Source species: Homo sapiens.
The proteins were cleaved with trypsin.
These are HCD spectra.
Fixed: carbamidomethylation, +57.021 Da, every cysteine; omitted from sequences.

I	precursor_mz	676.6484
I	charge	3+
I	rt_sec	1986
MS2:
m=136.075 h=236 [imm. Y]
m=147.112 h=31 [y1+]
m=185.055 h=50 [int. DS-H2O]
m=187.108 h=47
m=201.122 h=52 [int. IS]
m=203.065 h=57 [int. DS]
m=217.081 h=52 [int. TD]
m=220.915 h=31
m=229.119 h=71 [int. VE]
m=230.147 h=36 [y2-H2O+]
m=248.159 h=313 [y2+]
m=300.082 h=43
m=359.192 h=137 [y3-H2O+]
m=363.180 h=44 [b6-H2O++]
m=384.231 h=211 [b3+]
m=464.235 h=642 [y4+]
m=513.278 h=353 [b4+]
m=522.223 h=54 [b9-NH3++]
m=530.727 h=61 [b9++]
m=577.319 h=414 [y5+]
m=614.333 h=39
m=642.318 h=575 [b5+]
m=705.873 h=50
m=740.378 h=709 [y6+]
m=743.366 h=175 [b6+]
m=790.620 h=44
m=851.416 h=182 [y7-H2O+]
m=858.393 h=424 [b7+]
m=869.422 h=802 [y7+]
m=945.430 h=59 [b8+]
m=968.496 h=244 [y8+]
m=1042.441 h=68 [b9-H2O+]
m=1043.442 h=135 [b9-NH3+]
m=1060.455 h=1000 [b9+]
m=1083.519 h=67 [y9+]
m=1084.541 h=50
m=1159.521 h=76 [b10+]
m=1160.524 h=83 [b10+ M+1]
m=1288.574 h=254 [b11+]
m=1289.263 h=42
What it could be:
#1 RNIEETDSDVEYISETK [99%]
Protein: MORC family CW-type zinc finger protein 1 (MORC1, Q86VD1) | Residues: 623-639 | Taxon: Homo sapiens | Neutral mass: 2026.923 Da | Residues the ladder does not order: R1-I3, S14-E15